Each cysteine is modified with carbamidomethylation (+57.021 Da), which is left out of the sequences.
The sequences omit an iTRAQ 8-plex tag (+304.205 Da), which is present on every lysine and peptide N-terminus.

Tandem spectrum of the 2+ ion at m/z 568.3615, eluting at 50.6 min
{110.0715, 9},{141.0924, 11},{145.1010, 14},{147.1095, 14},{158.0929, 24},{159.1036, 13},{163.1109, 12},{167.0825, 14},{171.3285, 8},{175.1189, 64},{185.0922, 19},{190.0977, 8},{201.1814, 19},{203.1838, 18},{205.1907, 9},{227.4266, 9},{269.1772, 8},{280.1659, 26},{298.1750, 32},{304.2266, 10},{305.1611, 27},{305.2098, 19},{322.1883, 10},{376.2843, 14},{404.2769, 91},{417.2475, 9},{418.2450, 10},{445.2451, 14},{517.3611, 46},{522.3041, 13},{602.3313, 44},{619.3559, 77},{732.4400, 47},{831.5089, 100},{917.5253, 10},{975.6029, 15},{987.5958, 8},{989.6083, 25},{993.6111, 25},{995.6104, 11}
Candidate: VIPSLFR
Probability: 98%
Chemical formula: C47[13C]7H90N13[15N]O12
Theoretical neutral mass: 1134.7068 Da
Precursor error: +1.5 ppm
Backbone bonds with an ion: 5 of 6
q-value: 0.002
Protein: OTU deubiquitinase with linear linkage specificity like (OTULINL, A0A452DM51)
Residues: 272-278
Species: Capra hircus
Order not fixed by the main ion series: S4-L5
Interpreted peaks:
404.2769	b1
619.3559	y5
175.1189	y1
732.4400	y6
517.3611	b2
602.3313	y5-17
298.1750	internal-IPS
305.1611	y2-17
280.1659	internal-IPS-18
158.0929	y1-17
185.0922	internal-PS
305.2098	tag ion
376.2843	a1
445.2451	internal-PSLF
167.0825	internal-PS-18
522.3041	y4
322.1883	y2
418.2450	y3-17

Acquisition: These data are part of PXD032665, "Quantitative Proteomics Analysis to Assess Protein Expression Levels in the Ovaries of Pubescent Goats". This sample is of Capra hircus origin. Proteolysis was carried out with trypsin. Spectrometer: Q Exactive HF.